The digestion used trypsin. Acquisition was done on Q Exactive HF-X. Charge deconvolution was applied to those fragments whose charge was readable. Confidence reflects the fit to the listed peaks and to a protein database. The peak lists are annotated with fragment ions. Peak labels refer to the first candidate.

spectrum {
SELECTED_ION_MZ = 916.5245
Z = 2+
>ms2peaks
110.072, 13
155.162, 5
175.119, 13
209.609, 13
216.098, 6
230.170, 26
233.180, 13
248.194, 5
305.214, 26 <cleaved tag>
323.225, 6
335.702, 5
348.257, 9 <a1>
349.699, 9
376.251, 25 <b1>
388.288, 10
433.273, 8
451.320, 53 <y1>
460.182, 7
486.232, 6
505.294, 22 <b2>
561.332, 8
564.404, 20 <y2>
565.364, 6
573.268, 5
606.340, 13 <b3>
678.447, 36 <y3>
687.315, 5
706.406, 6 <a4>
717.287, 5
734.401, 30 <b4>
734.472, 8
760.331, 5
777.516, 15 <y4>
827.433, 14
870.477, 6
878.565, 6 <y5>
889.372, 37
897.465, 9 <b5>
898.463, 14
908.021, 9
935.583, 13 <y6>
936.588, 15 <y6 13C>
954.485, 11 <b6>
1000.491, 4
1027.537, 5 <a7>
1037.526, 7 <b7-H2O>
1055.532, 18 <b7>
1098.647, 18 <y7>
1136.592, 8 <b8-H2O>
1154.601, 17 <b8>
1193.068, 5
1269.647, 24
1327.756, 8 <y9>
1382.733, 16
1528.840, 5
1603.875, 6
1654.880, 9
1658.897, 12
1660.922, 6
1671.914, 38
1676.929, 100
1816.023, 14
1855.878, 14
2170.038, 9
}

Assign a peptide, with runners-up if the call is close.
* [+304.2071]-AETQYGTVNLK[+304.2071], 99%